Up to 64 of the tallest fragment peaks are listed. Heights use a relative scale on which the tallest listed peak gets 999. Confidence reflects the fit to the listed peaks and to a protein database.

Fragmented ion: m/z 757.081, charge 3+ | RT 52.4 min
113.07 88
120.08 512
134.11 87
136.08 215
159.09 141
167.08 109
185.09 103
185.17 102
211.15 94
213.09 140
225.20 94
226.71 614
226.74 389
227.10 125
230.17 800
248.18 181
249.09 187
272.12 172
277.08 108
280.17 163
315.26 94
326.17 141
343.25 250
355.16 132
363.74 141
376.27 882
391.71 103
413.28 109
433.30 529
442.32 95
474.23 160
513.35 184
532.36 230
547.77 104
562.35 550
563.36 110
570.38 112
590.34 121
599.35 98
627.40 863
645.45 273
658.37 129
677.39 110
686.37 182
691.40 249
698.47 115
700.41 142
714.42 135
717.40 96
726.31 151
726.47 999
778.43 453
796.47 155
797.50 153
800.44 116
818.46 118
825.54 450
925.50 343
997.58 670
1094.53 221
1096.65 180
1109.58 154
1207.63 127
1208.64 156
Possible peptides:
1) [TMT6plex]-IVANVVGDVTM[Oxidation]FSEWK[TMT6plex] (99%)
Modifications: a TMT 6/10/11-plex tag on the N-terminus, oxidation on M11 and a TMT 6/10/11-plex tag on K16; Theoretical neutral mass: 2268.2230 Da; Intensity explained: 56%; Backbone bonds with an ion: 13 of 15; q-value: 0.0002; Residues whose order the peaks leave open: G7-D8, T10-M11
Matched peaks: 376.27 = y1 | 562.35 = y2 | 691.40 = y3 | 778.43 = y4 | 925.50 = y5 | 343.25 = b1 | 442.32 = b2 | 513.35 = b3 | 627.40 = b4 | 726.47 = b5 | 825.54 = b6 | 997.58 = b8 | 1096.65 = b9 | 1109.58 = y7-CH4SO | 1208.64 = y8-CH4SO | 315.26 = a1 | 698.47 = a5 | 249.09 = int. TM[Oxidation] | 272.12 = int. VGD | 120.08 = imm. F | 159.09 = imm. W | 230.17 = intact tag | 563.36 = y2 isotope
Another precursor seems to contribute: [TMT6plex]-VTDATTM[Oxidation]EIVSMVLVGK[TMT6plex], charge 3, m/z 756.75; its peaks: 433.30 = y2 | 532.36 = y3 | 645.45 = y4 | 717.40 = b5 | 1094.53 = b8

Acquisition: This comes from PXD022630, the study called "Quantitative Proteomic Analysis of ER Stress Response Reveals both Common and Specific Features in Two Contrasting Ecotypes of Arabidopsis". Species: Arabidopsis thaliana. The study compares the proteome response to endoplasmic reticulum stress, induced by tunicamycin, in seedlings of two Arabidopsis ecotypes (Col and Ler) differing in stress sensitivity, with a bzip28 bzip60 double mutant in the Col background as a further control. Untreated and treated seedlings were analysed in three biological replicates using TMT isobaric labelling, so each run holds a mix of conditions. The sample: material: whole seedlings. Peptides were generated by digestion with trypsin. These are HCD spectra acquired on Q Exactive.